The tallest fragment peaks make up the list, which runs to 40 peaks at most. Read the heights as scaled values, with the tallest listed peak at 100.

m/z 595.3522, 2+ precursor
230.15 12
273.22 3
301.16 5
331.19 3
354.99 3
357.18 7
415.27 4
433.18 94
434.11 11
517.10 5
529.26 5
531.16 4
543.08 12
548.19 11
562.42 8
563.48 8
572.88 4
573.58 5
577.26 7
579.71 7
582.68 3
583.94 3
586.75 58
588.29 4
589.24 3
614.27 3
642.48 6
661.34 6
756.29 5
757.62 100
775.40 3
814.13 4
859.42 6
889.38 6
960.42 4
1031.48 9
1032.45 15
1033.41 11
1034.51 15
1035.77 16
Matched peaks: b5+ at 757.62, y2+ at 433.18, parent-H2O++ at 586.75, y3+ at 548.19, y2+ M+1 at 434.11, y4+ at 661.34, y6+ at 889.38, b4+ at 642.48, b3+ at 529.26, b1+ at 301.16, y3-NH3+ at 531.16, a1+ at 273.22, y5+ at 775.40, y4++ at 331.19, a4+ at 614.27
First choice: [+229.1629]-ANNIDGK[+229.1629]
Assignment confidence: 99%
Modified residues: a TMT 6/10/11-plex tag on the N-terminus and a TMT 6/10/11-plex tag on K7
Molecular formula: C45[13C]8H90N12[15N]2O16
Calculated mass: 1188.6868 Da
Intensity explained: 64%
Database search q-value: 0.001
Species: Mus musculus
Neutral mass: 1188.690 Da
Order not shown by the fragments: G6-K7

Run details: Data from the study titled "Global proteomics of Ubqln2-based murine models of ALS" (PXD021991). Species listed for the study: Homo sapiens and Mus musculus. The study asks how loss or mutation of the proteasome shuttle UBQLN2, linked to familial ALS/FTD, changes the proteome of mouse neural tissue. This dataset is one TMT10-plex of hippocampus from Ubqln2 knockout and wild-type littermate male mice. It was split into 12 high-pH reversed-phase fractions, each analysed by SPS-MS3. Conditions of this sample: material: hippocampus; tmt channels: Ubqln2 knockout and wild type littermates mixed; method: TMT10-plex SPS-MS3, Orbitrap Fusion; fraction: 2. Enzymatic digestion was performed using trypsin. The spectra were recorded with CID fragmentation. Low-resolution MS/MS; allow 0.5 m/z on fragment masses.